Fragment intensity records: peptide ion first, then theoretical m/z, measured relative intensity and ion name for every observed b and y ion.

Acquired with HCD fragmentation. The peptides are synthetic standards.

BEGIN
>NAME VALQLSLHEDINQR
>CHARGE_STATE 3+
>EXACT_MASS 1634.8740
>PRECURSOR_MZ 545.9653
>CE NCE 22
m/z,RA %,annotation
171.113,38,b2
175.119,1,y1
284.197,10,b3
412.255,5,b4
431.761,1,b8++
456.220,4,y7++
512.762,4,y8++
525.340,3,b5
556.278,22,y9++
612.820,45,y10++
676.849,40,y11++
733.392,100,y12++
768.910,50,y13++
774.374,4,y6
911.433,2,y7
END

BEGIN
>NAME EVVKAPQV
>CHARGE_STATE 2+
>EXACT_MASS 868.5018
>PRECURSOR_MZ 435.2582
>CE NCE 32
m/z,RA %,annotation
118.086,54,y1
229.118,66,b2
246.145,8,y2
312.689,7,b6++
328.187,3,b3
343.198,100,y3
414.235,25,y4
456.282,3,b4
527.319,12,b5
542.330,32,y5
624.372,32,b6
641.398,49,y6
752.430,7,b7
END

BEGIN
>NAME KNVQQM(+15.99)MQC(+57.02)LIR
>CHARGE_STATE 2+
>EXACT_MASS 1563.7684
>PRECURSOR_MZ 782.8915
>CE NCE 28
m/z,RA %,annotation
175.119,64,y1
243.145,35,b2
288.203,18,y2
342.214,44,b3
401.287,16,y3
470.272,16,b4
561.318,20,y4
598.331,15,b5
612.288,15,y9++
689.376,36,y5
718.844,28,y11++
967.452,65,y7
1095.511,100,y8
1223.569,74,y9
1322.638,62,y10
1390.664,26,b11
1436.681,37,y11
END

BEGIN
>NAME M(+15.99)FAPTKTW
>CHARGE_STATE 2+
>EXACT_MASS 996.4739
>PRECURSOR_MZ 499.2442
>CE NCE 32
m/z,RA %,annotation
205.097,37,y1
295.111,79,b2
306.145,29,y2
316.674,15,y5++
366.148,80,b3
434.240,25,y3
535.287,13,y4
632.340,100,y5
703.377,45,y6
793.391,4,b7
850.446,4,y7
END

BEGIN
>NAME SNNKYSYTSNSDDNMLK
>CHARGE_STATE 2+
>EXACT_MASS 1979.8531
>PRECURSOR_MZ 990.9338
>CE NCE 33
m/z,RA %,annotation
147.113,20,y1
202.082,71,b2
260.197,21,y2
316.125,25,b3
391.237,11,y3
444.220,23,b4
505.280,36,y4
607.283,80,b5
620.307,29,y5
694.315,23,b6
822.366,62,y7
833.375,21,y14++
857.379,9,b7
890.396,11,y15++
936.409,12,y8
1023.441,38,y9
1124.489,64,y10
1287.552,36,y11
1374.584,100,y12
1537.647,50,y13
END

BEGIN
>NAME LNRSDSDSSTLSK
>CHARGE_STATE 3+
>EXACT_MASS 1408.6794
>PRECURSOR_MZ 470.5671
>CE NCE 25
m/z,RA %,annotation
147.113,7,y1
192.621,2,b3++
224.642,3,y4++
228.134,4,b2
234.145,18,y2
268.158,2,y5++
293.651,14,b5++
311.674,7,y6++
337.167,8,b6++
347.229,13,y3
369.187,2,y7++
384.235,4,b3
394.680,38,b7++
412.703,2,y8++
438.196,13,b8++
448.277,27,y4
471.267,2,b4
481.712,2,b9++
532.236,1,b10++
535.309,45,y5
586.294,19,b5
591.784,20,y11++
622.341,61,y6
648.805,100,y12++
673.326,13,b6
737.368,24,y7
788.353,22,b7
824.400,11,y8
875.385,4,b8
939.427,1,y9
962.417,1,b9
1063.465,2,b10
END

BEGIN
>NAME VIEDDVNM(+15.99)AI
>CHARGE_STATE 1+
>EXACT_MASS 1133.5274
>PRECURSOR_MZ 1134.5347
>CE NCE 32
m/z,RA %,annotation
213.160,55,b2
342.202,24,b3
350.174,26,y3
457.229,14,b4
464.217,42,y4
572.256,100,b5
671.325,25,b6
785.368,27,b7
932.403,35,b8
END

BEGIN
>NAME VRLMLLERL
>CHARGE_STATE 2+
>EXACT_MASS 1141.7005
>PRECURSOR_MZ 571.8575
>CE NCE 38
m/z,RA %,annotation
132.102,9,y1
256.177,27,b2
288.203,30,y2
307.196,1,b5++
363.738,2,b6++
369.261,6,b3
417.246,16,y3
500.301,22,b4
506.310,22,b8++
522.323,11,y8++
530.330,34,y4
613.385,65,b5
643.414,33,y5
726.469,49,b6
774.454,100,y6
855.512,57,b7
887.538,76,y7
END

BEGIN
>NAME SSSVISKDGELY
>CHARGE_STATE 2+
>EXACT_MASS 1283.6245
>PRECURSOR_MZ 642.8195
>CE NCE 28
m/z,RA %,annotation
175.071,18,b2
182.081,61,y1
262.103,16,b3
295.165,29,y2
361.172,36,b4
462.737,8,y8++
474.256,13,b5
495.741,4,b10++
552.283,2,b11++
561.288,4,b6
596.256,2,y5
689.383,2,b7
724.351,22,y6
804.410,4,b8
811.383,99,y7
861.431,2,b9
924.467,100,y8
990.474,53,b10
1023.536,15,y9
1103.558,15,b11
1110.568,15,y10
END

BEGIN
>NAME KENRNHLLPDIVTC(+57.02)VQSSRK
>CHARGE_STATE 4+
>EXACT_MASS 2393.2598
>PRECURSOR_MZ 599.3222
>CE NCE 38
m/z,RA %,annotation
147.113,20,y1
239.143,1,y4++
303.172,2,y5++
303.214,3,y2
352.706,2,y6++
390.199,14,b6++
390.246,6,y3
406.551,3,b10+++
446.741,45,b7++
477.278,33,y4
483.245,8,y8++
503.283,63,b8++
528.289,3,b4
532.779,2,y9++
551.809,3,b9++
589.322,5,y10++
605.337,68,y5
609.323,100,b10++
642.332,4,b5
646.835,2,y11++
665.865,52,b11++
695.361,9,y12++
704.405,33,y6
715.399,16,b12++
765.923,4,b13++
779.391,10,b6
845.938,2,b14++
864.436,29,y7
892.475,11,b7
965.483,38,y8
1005.559,23,b8
1064.552,7,y9
1177.636,2,y10
1217.639,3,b10
END